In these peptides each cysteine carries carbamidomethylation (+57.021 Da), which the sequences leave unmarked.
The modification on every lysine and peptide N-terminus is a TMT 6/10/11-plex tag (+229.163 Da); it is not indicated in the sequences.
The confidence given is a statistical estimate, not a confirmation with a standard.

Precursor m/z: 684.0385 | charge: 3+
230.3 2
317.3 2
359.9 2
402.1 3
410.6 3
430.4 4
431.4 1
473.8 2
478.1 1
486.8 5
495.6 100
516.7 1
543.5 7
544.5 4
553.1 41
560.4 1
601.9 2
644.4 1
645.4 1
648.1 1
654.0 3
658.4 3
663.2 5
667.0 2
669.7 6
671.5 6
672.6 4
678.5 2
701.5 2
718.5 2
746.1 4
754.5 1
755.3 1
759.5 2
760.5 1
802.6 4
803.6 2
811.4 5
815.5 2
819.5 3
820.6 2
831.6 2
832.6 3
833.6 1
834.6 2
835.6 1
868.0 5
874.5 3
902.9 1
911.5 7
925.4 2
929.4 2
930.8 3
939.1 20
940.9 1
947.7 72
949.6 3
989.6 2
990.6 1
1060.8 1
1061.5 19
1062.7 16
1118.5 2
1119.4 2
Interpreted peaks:
317.3  b(1)
430.4  b(2)
431.4  b(2) iso1
495.6  y(7)++
543.5  b(3)
553.1  y(8)++
671.5  b(4)
819.5  y(5)
820.6  y(5) iso1
831.6  b(5)
989.6  y(7)
990.6  y(7) iso1
1061.5  b(7)
1062.7  b(7) iso1
1118.5  b(8)
1119.4  b(8) iso1
Ranking:
1) SLLQCDDGITGKER (0.99)
Mods: only the fixed ones
Theoretical neutral mass: 2049.0930 Da
Precursor error: +0.3 ppm
Cleavages seen: 9 of 13
Protein: Mitochondrial import inner membrane translocase subunit TIM21 (TIM21, P53220)
Residues: 124-137
Taxon: Saccharomyces cerevisiae
Observed mass: 2049.094 Da

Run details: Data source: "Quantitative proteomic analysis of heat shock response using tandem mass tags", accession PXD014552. Organism: Saccharomyces cerevisiae. Reduction (TCEP), alkylation (iodoacetamide), chloroform-methanol cleanup, trypsin digestion, Sep-Pak desalting, TMT 2-plex labelling, basic-pH C18 fractionation into super-fractions, nano-LC C18 on Orbitrap Fusion/Lumos with CID MS2 ion trap and SPS-HCD MS3 (multinotch). Experimental condition: run type: fraction series; method: TMT 2-plex, multinotch SPS-MS3, Orbitrap Fusion; fraction: super-fraction 3. Expect fragment mass errors of up to 0.5 m/z.